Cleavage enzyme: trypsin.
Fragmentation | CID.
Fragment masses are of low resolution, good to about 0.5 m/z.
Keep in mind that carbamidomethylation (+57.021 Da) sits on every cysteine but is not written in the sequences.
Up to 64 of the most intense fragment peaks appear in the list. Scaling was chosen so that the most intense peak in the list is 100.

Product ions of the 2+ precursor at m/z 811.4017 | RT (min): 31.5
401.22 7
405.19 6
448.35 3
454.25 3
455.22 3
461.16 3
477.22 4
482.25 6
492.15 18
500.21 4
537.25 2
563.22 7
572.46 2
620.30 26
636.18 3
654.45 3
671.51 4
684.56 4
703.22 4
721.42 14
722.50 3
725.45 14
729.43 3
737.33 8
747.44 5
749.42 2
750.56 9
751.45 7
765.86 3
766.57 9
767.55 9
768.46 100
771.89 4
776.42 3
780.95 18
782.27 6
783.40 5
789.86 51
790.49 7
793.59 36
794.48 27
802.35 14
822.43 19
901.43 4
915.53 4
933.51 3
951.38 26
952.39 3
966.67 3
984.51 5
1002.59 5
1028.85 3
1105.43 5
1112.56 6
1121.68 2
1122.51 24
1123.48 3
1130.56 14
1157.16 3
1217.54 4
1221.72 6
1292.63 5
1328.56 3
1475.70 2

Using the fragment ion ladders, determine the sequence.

Precursor m/z 811.4017 at 2+ works out to 1620.789 Da neutral mass.

Stepping through the y ions from the C-terminus, beginning from water plus a proton (19.018):
y 405.19: +386.17 = an unassigned stretch
y 492.15: +86.96 = S
y 563.22: +71.07 = A
y 620.30: +57.08 = G
y 721.42: +101.12 = T
y 822.43: +101.01 = T
y 951.38: +128.95 = E
y 1122.51: +171.13 = a gap that may be G + N (this step gives no order)
y 1221.72: +99.21 = V
y 1292.63: +70.91 = A
Gap from the last y ion to MH+: 329.17 = an unassigned stretch

b series read N-terminus first; origin at a proton (1.007):
b 401.22: +400.21 = an unassigned stretch
b 500.21: +98.99 = V
b 671.51: +171.30 = a gap that may be G + N (this step gives no order)
b 901.43: +229.92 = a gap that may be D + D, or E + T, or M + V (this step gives no order)
b 1002.59: +101.16 = T
b 1130.56: +127.97 = a gap that may be K/Q, or A + G (this step gives no order)
b 1217.54: +86.98 = S
b 1475.70: +258.16 = maybe E + E
Delta mass, final b ion to full peptide (MH+ minus water): 128.09 = K/Q

Putting the steps together: {329.17}AV{171.30}ETTGAS{258.16}(K/Q). This is not a full sequence.

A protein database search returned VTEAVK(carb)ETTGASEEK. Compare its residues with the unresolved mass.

Gap 329.17 -> VTE (329.159)
Gap 171.30 -> K(carb) (171.101)
Gap 258.16 -> EE (258.085)
Its calculated mass is 1620.784 Da, and the precursor gives 1620.789.

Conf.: strong
Fragment assignments: 405.19 (y3); 492.15 (y4); 563.22 (y5); 620.30 (y6); 721.42 (y7); 822.43 (y8); 951.38 (y9); 1122.51 (y10); 1221.72 (y11); 1292.63 (y12); 401.22 (b4); 500.21 (b5); 671.51 (b6); 901.43 (b8); 1002.59 (b9); 1130.56 (b11); 1217.54 (b12); 1475.70 (b14); 933.51 (y9-H2O); 1105.43 (y10-NH3); 482.25 (b5-H2O); 654.45 (b6-NH3); 984.51 (b9-H2O); 1112.56 (b11-H2O); 1328.56 (b13-H2O); 802.35 (p-H2O++); 722.50 (y7 iso1); 952.39 (y9 iso1); 1123.48 (y10 iso1)